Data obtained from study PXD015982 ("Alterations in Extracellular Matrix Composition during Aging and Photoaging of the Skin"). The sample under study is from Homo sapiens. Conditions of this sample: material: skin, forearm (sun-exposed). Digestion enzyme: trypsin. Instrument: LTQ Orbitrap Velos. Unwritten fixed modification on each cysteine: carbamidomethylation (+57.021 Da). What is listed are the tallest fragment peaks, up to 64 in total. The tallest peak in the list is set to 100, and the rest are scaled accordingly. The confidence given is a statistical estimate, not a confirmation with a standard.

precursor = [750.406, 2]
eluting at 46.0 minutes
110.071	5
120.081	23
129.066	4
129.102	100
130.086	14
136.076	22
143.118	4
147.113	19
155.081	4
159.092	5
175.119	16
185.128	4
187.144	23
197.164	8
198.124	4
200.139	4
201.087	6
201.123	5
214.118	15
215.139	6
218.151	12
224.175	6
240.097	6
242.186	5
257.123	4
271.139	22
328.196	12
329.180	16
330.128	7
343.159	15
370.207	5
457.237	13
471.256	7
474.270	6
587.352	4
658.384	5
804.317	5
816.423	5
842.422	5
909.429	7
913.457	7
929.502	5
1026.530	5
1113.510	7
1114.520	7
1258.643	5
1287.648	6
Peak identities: [(147.11, "y1 +K"), (218.15, "y2 +A"), (474.27, "y4 +QQ"), (587.35, "y5 +L"), (658.38, "y6 +A"), (1258.64, "y11"), (242.19, "b2 +KL"), (471.26, "b4 +ND"), (842.42, "b7 +LEE"), (913.46, "b8 +A"), (457.24, "b8++"), (1026.53, "b9 +L"), (129.10, "y1-H2O"), (130.09, "y1-NH3"), (200.14, "y2-H2O"), (201.12, "y2-NH3"), (328.20, "y3-H2O"), (329.18, "y3-NH3"), (224.18, "b2-H2O"), (330.13, "int(EEA)"), (343.16, "int(LND)"), (370.21, "int(LQQ)")]
Matches:
#1 KLNDLEEALQQAK (99%)
Formula: C64H110N18O23
Monoisotopic mass: 1498.7991 Da
Matched intensity: 55%
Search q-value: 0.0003
Protein match: Keratin, type II cytoskeletal 2 epidermal (KRT2, P35908)
Protein's organism: Homo sapiens
Measured neutral mass: 1498.797 Da
Termini: one end was not made by the enzyme
Order taken from the database: K1-L2, N3-D4, L5-E7